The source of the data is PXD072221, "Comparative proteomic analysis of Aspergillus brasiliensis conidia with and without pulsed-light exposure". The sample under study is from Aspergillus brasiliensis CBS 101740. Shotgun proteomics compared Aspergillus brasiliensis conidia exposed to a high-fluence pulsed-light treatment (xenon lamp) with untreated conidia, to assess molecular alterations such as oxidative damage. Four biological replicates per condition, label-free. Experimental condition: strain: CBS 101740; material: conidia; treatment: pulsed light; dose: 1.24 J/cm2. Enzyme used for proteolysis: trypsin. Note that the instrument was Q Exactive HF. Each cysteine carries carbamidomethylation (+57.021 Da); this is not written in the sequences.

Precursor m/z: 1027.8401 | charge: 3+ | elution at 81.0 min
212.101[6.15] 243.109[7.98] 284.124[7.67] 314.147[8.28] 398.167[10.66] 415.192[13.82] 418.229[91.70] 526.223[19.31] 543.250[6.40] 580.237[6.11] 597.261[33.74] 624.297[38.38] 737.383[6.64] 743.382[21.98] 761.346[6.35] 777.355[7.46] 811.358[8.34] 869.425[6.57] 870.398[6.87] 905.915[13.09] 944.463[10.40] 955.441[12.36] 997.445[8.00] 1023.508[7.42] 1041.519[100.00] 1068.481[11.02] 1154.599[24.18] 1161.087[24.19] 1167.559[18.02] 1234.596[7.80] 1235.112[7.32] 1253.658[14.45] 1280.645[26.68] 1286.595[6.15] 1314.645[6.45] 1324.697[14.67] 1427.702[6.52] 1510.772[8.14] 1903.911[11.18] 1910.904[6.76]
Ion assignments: y4 418.229 | y7 +PLD 743.382 | y10 +GGS 944.463 | y11 +P 1041.519 | y12 +L 1154.599 | y13 +V 1253.658 | y14 +A 1324.697 | y15 +W 1510.772 | y22^2 1161.087 | y23^2 +F 1234.596 | b5 415.192 | b6 +Q 543.250 | b8 +AF 761.346 | y9-H2O 869.425 | y11-H2O 1023.508 | b3-NH3 284.124 | b5-NH3 398.167 | b6-NH3 526.223 | b7-NH3 597.261 | b15-H2O^2 777.355 | b16-H2O^2 870.398 | b17-H2O^2 905.915 | b18-NH3 1910.904 | b18-H2O^2 955.441 | internal PGG 212.101 | internal GGQ 243.109 | internal GGQA 314.147
Candidate: QATGGQAFPQSVFDHWAVLPGGSPLDPSSK
Confidence: highly likely
PTMs: none; Chemical formula: C139H205N37O43; Precursor mass error: -0.2 ppm; Intensity explained: 76%; Protein: Elongation factor 2 (ASPBRDRAFT_400991, A0A1L9UWY7)